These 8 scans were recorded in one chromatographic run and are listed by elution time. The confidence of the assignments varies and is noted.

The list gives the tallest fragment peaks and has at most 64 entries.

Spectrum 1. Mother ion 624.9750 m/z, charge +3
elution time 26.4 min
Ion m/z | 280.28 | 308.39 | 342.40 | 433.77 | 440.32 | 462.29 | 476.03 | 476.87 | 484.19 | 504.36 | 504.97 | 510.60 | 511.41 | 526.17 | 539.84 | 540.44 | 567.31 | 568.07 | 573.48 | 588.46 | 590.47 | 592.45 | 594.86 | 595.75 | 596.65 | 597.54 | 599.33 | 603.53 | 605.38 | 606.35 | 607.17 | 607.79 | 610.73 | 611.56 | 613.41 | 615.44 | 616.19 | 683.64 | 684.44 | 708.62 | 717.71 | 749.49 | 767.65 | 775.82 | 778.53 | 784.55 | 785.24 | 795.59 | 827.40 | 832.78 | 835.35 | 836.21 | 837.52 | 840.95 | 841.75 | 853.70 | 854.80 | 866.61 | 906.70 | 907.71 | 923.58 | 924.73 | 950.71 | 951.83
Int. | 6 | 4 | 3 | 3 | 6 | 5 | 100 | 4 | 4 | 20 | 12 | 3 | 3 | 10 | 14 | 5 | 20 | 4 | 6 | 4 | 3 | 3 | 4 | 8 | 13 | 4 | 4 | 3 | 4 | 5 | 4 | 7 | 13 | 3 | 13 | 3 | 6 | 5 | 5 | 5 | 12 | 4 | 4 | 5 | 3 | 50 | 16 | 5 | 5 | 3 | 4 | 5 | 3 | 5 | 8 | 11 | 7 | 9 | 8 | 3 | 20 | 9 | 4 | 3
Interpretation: VGP[Oxidation]P[Oxidation]GPSGNAGPP[Oxidation]GP[Oxidation]P[Oxidation]GPVGK
Confidence: very weak
Not ruled out: VGP[Oxidation]P[Oxidation]GPSGNAGPP[Oxidation]GPP[Oxidation]GP[Oxidation]VGK (very weak)
Peak identities (top candidate):
m/z 683.64: y(7)
m/z 853.70: y(9)
m/z 950.71: y(10)
m/z 476.03: y(10) 2+
m/z 504.36: y(11) 2+
m/z 539.84: y(12) 2+
m/z 717.71: y(16) 2+
m/z 795.59: b(9)
m/z 866.61: b(10)
m/z 923.58: b(11)
m/z 567.31: b(13) 2+
m/z 854.80: y(9) 13C
m/z 924.73: b(11) 13C

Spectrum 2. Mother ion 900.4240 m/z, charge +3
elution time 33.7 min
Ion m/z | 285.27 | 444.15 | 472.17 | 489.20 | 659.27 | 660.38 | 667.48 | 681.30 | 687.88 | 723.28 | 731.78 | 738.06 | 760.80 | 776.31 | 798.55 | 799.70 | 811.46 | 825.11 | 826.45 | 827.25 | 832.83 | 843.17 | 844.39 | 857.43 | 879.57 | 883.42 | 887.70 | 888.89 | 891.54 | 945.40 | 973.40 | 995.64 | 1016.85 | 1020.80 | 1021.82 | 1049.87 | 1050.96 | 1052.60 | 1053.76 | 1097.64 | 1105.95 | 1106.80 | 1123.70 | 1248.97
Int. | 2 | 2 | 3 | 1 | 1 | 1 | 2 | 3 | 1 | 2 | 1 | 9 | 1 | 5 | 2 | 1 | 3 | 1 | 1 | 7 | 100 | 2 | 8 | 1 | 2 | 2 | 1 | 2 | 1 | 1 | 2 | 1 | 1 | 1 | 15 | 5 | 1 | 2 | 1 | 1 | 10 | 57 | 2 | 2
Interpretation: GFP[Oxidation]GNP[Oxidation]GPP[Oxidation]GSP[Oxidation]GAAGHQGAIGSP[Oxidation]GPAGPR
Confidence: weak
Not ruled out: -
Peak identities:
m/z 811.46: y(9)
m/z 1052.60: y(12)
m/z 723.28: y(16) 2+
m/z 681.30: y(23) 3+
m/z 1049.87: y(24) 2+
m/z 1105.95: y(25) 2+
m/z 738.06: y(25) 3+
m/z 832.83: y(28) 3+
m/z 888.89: b(20) 2+
m/z 973.40: b(22) 2+
m/z 472.17: b(5)-NH3
m/z 1053.76: y(12) 13C

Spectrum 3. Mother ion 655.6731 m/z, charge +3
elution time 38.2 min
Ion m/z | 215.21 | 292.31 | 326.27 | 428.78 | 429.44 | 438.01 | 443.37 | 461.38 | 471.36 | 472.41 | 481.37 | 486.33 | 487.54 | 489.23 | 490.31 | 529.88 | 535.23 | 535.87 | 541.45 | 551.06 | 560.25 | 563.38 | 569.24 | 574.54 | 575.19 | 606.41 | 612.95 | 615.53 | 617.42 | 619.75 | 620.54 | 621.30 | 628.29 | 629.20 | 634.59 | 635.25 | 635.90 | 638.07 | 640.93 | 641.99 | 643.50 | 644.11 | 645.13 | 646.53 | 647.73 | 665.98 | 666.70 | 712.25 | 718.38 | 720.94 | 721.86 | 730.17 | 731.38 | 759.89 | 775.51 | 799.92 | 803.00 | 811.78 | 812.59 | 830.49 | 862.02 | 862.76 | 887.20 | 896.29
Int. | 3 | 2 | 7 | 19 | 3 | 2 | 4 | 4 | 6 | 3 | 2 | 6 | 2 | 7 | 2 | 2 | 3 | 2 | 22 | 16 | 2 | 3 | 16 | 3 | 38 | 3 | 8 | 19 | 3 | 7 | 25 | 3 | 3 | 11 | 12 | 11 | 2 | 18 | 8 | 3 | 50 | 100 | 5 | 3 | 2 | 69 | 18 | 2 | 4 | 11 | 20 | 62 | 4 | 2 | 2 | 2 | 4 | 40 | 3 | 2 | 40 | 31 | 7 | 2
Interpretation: ELTYQTEEDRK[Carbamidomethyl]NILR
Confidence: weak
Not ruled out: ELTYQTEED[Carbamidomethyl]RKNILR (very weak); ELTYQTEED[Carbamidomethyl]RKNLLR (very weak)
Peak identities (top candidate):
m/z 428.78: y(6) 2+
m/z 486.33: y(7) 2+
m/z 551.06: y(8) 2+
m/z 615.53: y(9) 2+
m/z 665.98: y(10) 2+
m/z 730.17: y(11) 2+
m/z 811.78: y(12) 2+
m/z 541.45: y(12) 3+
m/z 862.02: y(13) 2+
m/z 575.19: y(13) 3+
m/z 635.25: b(5)
m/z 720.94: y(11)-H2O 2+
m/z 718.38: b(6)-H2O
m/z 215.21: a(2)

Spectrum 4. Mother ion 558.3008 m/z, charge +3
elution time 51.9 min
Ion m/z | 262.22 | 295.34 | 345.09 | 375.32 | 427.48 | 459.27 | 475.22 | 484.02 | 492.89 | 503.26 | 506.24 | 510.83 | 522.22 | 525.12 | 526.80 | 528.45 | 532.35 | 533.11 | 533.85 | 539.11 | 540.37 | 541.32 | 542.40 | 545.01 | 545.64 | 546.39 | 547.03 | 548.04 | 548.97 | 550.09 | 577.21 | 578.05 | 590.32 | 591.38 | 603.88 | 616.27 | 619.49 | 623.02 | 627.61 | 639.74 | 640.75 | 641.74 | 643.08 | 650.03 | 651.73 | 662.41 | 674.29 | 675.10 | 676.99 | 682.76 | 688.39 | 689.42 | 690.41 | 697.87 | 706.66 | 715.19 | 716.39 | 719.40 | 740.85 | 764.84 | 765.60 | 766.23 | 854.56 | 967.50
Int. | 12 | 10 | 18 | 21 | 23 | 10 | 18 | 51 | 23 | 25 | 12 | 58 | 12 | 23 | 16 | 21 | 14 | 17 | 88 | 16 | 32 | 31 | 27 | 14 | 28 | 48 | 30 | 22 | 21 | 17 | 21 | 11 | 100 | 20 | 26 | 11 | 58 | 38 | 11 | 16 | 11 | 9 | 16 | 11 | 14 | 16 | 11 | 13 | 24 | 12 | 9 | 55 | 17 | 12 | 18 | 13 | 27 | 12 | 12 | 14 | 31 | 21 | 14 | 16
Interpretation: QLD[Carbamidomethyl]EKEALVSQLSR
Confidence: very weak
Not ruled out: QLDE[Carbamidomethyl]KEALVSQLSR (very weak); QLDEK[Carbamidomethyl]EALVSQLSR (very weak); QLDEKE[Carbamidomethyl]ALVSQLSR (very weak)
Peak identities (top candidate):
m/z 262.22: y(2)
m/z 375.32: y(3)
m/z 503.26: y(4)
m/z 590.32: y(5)
m/z 689.42: y(6)
m/z 716.39: y(12) 2+
m/z 650.03: b(11) 2+
m/z 706.66: b(12) 2+
m/z 492.89: b(8) 2+ or y(9)-H2O 2+
m/z 591.38: y(5) 13C
m/z 690.41: y(6) 13C

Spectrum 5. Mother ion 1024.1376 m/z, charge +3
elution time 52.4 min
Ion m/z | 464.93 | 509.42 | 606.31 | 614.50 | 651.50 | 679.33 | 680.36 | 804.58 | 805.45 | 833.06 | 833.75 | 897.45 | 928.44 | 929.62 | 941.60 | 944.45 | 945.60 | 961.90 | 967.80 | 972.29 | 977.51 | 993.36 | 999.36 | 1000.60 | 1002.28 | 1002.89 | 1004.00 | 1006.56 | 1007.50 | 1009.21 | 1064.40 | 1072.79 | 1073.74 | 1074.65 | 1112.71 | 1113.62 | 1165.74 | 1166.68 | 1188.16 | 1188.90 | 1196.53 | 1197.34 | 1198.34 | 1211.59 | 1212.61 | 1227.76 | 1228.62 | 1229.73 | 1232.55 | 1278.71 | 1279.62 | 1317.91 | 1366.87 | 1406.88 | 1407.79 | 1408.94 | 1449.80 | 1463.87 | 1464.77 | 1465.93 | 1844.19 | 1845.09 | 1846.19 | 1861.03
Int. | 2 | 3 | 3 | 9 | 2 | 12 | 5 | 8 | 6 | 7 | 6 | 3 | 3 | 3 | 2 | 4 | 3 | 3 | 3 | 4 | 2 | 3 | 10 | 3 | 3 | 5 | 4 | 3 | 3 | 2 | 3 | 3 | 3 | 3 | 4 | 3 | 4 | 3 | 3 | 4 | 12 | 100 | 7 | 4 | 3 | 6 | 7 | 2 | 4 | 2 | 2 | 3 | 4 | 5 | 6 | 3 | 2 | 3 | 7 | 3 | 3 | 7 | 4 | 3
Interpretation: no peptide assigned

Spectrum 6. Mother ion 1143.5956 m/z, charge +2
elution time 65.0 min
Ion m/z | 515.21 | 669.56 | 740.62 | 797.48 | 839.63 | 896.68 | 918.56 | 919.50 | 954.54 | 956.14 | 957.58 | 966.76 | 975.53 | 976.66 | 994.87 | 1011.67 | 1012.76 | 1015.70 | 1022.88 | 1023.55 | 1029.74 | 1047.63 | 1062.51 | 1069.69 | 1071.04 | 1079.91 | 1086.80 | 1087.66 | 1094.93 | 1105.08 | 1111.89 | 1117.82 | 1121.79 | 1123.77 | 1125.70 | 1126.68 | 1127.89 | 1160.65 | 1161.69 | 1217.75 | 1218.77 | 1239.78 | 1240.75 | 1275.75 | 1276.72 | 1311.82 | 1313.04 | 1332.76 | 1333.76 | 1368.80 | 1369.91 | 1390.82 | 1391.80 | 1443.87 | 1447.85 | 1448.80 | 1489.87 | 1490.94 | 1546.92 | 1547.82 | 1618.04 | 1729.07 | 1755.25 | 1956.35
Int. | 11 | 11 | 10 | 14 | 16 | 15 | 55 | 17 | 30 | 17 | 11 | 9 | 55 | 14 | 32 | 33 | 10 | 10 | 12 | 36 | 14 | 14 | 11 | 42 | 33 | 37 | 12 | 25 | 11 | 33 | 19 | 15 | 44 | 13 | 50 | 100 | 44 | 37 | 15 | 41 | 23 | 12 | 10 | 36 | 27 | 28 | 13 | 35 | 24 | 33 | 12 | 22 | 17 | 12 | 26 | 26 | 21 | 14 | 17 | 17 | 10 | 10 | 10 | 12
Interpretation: none found

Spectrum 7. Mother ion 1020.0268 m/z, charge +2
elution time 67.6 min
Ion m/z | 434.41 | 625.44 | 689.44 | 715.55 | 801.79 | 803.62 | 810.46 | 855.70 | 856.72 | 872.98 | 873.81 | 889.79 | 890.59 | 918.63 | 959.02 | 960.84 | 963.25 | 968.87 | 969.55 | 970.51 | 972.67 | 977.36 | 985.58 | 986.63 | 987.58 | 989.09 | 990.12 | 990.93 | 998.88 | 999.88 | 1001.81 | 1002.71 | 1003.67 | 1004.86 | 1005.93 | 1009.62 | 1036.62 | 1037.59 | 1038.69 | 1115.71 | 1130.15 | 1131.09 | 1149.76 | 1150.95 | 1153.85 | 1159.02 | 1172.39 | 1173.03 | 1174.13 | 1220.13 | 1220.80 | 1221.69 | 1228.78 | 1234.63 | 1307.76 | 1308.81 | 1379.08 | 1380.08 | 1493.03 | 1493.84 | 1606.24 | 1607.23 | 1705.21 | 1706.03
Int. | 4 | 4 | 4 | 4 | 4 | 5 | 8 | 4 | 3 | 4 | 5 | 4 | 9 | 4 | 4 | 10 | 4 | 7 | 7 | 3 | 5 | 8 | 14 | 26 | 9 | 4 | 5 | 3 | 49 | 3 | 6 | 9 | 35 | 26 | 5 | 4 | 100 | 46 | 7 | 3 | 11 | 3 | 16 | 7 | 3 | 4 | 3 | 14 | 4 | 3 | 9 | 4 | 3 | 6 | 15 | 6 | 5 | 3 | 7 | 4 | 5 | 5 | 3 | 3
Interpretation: YK[Carbamyl]VLNASAIPEGQYIDSK
Confidence: weak
Not ruled out: [Carbamyl]-YKVLNASAIPEGQYIDSK (weak)
Peak identities (top candidate):
m/z 625.44: y(5)
m/z 810.46: y(7)
m/z 1036.62: y(9)
m/z 1149.76: y(10)
m/z 1220.80: y(11)
m/z 1307.76: y(12)
m/z 803.62: y(15) 2+
m/z 434.41: b(3)
m/z 890.59: b(8)
m/z 1003.67: b(9)
m/z 715.55: b(6)-NH3
m/z 985.58: b(9)-H2O
m/z 986.63: b(9)-NH3
m/z 987.58: b(9)-NH3 13C
m/z 1004.86: b(9) 13C
m/z 1037.59: y(9) 13C
m/z 1150.95: y(10) 13C
m/z 1221.69: y(11) 13C
m/z 1308.81: y(12) 13C

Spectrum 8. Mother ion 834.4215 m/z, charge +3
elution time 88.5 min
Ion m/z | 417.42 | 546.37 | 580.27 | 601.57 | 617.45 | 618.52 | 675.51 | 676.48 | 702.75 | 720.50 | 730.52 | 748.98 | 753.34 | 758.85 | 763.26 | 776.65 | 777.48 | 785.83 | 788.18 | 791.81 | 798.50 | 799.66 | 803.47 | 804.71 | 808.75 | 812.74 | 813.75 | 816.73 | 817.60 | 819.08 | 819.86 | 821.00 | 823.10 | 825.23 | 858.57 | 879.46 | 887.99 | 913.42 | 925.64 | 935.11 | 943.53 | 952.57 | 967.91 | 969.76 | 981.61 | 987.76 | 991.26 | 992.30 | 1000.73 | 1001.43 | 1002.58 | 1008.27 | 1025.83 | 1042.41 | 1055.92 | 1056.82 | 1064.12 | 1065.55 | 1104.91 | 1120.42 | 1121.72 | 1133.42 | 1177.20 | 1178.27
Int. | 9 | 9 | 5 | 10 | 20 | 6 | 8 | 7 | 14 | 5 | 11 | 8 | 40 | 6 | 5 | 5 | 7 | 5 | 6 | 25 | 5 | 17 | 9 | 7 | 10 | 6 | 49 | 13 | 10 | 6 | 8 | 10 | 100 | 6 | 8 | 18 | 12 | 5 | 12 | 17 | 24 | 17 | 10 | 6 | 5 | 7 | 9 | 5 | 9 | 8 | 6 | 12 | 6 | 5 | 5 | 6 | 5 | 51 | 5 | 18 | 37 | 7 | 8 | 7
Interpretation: ENKNLQQ[Deamidated]EISDLTEQIAEGGKR
Confidence: moderate
Not ruled out: ENKN[Deamidated]LQQEISDLTEQIAEGGKR (very weak); ENKNLQ[Deamidated]QEISDLTEQIAEGGKR (very weak)
Peak identities (top candidate):
m/z 417.42: y(4)
m/z 546.37: y(5)
m/z 617.45: y(6)
m/z 730.52: y(7)
m/z 858.57: y(8)
m/z 987.76: y(9)
m/z 601.57: y(11) 2+
m/z 702.75: y(13) 2+
m/z 887.99: y(16) 2+
m/z 1065.55: y(19) 2+
m/z 791.81: y(21) 3+
m/z 748.98: b(13)-H2O 2+
m/z 813.75: b(14)-H2O 2+
m/z 618.52: y(6) 13C

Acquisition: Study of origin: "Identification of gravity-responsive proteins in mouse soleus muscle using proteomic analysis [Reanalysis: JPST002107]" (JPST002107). Material from Mus musculus was analysed. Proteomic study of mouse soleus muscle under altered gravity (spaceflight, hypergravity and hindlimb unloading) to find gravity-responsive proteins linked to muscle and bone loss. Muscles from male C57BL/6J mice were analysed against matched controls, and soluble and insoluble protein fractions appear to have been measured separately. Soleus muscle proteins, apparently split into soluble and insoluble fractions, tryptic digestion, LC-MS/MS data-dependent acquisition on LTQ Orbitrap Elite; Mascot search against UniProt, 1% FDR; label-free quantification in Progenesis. Experimental condition: strain: C57BL/6J; material: soleus muscle; treatment: hindlimb unloading. Enzyme used for proteolysis: trypsin. The instrument used was LTQ Orbitrap Elite. Expect fragment mass errors of up to 0.5 m/z.